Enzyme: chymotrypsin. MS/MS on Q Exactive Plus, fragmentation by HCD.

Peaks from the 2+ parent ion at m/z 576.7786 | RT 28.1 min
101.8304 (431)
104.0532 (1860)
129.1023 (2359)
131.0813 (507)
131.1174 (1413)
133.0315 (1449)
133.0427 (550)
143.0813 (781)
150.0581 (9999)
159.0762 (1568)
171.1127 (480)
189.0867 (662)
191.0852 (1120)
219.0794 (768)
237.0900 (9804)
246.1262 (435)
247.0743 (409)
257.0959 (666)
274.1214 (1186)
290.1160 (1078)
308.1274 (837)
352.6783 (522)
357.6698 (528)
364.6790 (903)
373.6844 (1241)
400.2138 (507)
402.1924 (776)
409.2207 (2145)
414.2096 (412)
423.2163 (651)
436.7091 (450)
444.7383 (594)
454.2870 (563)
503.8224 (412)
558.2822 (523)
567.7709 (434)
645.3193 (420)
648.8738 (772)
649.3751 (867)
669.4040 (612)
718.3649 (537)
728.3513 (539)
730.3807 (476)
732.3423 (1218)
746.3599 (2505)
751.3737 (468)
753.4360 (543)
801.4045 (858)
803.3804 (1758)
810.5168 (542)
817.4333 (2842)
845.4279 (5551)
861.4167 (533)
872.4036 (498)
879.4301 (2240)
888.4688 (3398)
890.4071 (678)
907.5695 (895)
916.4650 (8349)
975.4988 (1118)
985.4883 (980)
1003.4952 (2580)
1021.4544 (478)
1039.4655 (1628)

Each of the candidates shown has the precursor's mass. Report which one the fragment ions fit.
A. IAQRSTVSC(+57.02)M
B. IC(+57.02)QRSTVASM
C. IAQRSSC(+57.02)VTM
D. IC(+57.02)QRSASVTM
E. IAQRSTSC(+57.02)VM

B, sequence IC(+57.02)QRSTVASM.

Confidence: 0.99
Ion assignments: 150.0581 is y1 | 237.0900 is y2 | 916.4650 is b8 | 845.4279 is b7 | 888.4688 is a8 | 817.4333 is a7 | 1003.4952 is b9 | 746.3599 is b6 | 879.4301 is y8 | 104.0532 is immonium M | 1039.4655 is y9 | 159.0762 is int AS | 373.6844 is b6^2+ | 274.1214 is b2 | 975.4988 is a9 | 290.1160 is y3-18 | 985.4883 is b9-18 | 364.6790 is b6-18^2+ | 308.1274 is y3 | 219.0794 is y2-18 | 189.0867 is int ST | 423.2163 is b7^2+ | 133.0427 is immonium C(cam) | 728.3513 is b6-18 | 718.3649 is a6 | 861.4167 is y8-18 | 558.2822 is b4 | 131.0813 is int AS-28 | 171.1127 is int VA | 1021.4544 is y9-18 | 751.3737 is y7 | 246.1262 is a2 | 567.7709 is precursor-18^2+ | 645.3193 is b5 | 414.2096 is b7-18^2+